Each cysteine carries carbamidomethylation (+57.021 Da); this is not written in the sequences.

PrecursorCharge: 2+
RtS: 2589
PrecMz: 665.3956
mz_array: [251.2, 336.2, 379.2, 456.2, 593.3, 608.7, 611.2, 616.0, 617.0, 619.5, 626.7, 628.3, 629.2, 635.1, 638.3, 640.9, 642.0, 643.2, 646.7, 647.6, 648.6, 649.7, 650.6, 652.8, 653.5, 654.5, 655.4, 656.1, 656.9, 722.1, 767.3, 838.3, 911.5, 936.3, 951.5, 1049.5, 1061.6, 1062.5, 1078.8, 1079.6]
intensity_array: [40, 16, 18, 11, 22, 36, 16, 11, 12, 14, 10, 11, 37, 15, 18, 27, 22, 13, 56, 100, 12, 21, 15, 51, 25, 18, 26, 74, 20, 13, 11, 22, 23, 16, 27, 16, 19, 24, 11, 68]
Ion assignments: 838.3 -> y7 | 951.5 -> y8 +L | 1079.6 -> y9 +Q | 608.7 -> y10++ +H | 251.2 -> b2 +LH | 379.2 -> b3 +Q | 593.3 -> b5 +LT | 936.3 -> b8 +ETL | 1049.5 -> b9 +I | 1061.6 -> y9-H2O | 1062.5 -> y9-NH3 | 656.1 -> precursor-H2O++
Best match: LHQLTETLIQK[+6.0201], confident
Monoisotopic mass: 1328.7759 Da
Precursor error: +0.5 ppm
Intensity explained: 38%
Cleavages seen: 7 of 10
Taxon: Mus musculus
Neutral mass: 1328.777 Da
Residues whose order the peaks leave open: E6-L8, Q10-K11

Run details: Sample species: Mus musculus. Sample details: strain: TtT/GF; material: cultured cells; silac mix: vehicle (light) and TGFβ (heavy); fraction: fraction 14. Protein digestion was performed with trypsin. Instrument | LTQ Orbitrap. MS2 resolution: low (0.5 m/z tolerance).